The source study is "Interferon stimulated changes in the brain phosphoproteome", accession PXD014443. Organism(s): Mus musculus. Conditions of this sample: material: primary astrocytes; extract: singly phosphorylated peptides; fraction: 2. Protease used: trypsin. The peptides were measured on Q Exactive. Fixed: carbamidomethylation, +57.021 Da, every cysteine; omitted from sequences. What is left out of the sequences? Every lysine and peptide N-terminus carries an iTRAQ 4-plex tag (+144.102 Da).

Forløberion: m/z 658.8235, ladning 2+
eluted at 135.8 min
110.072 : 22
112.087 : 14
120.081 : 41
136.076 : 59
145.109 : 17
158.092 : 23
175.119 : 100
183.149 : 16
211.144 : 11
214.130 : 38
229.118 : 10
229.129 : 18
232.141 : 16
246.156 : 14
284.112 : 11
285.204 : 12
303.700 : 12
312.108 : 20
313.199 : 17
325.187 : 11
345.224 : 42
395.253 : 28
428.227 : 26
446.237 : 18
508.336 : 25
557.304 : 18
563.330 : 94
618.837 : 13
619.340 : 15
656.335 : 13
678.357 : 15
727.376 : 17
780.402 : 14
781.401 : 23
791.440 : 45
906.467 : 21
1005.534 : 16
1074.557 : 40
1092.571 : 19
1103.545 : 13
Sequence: S(+79.97)VDLDAFVAR
Match confidence: 0.99
Other contenders: none
PTMs: phosphorylation on S1
Precursor mass error: +2.2 ppm
Share of listed intensity explained: 58%
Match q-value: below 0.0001
Organism: Mus musculus
Precursor neutral mass: 1315.632 Da
Order not fixed by the main ion series: A6-F7
Annotated peaks:
y1: 175.119
y5: 563.330
y7: 791.440
y3: 345.224
imm(F): 120.081
b3-H3PO4: 428.227
y1-NH3: 158.092
y8: 906.467
b1: 312.108
y2-NH3: 229.129
b6-H3PO4: 727.376
b2-H3PO4: 313.199
tag ion: 145.109
y9: 1005.534
y6: 678.357
imm(R-NH3): 112.087
y2: 246.156
b5-H3PO4: 656.335
a1: 284.112
DL internal: 229.118